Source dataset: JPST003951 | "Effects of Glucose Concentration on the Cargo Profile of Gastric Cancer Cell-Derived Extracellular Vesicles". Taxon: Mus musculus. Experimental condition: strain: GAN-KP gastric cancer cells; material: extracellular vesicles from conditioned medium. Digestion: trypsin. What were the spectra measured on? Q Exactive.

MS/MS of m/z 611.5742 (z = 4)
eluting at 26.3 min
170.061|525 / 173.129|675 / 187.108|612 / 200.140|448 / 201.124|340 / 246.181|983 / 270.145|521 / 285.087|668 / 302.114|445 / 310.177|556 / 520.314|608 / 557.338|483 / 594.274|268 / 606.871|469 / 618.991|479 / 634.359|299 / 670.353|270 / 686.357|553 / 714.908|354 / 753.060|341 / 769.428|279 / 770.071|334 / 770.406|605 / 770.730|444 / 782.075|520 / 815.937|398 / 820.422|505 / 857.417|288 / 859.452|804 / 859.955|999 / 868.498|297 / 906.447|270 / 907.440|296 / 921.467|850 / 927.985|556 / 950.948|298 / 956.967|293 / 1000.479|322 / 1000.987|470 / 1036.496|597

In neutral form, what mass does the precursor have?
The value is 2442.268 Da, the product of (m/z − 1.00728) and 4.

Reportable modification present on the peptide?
Nope.

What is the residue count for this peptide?
23 residues.

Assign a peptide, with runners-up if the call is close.
- VSTVTTHSSDSEVPSRVTEVVVK - confident

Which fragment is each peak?
173.129 [y(3)++]; 187.108 [b(2)+]; 201.124 [TV internal]; 246.181 [y(2)+]; 270.145 [b(3)-H2O+]; 557.338 [y(10)++]; 606.871 [y(11)++]; 618.991 [y(17)+++]; 670.353 [PSRVTE internal]; 686.357 [y(19)+++]; 714.908 [y(13)++]; 753.060 [y(21)+++]; 782.075 [y(22)+++]; 815.937 [y(15)++]; 859.452 [y(16)++]; 859.955 [y(16)++ isotope]; 927.985 [y(17)++]; 1000.479 [b(19)++]; 1000.987 [b(19)++ isotope]

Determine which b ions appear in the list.
b2 and b19.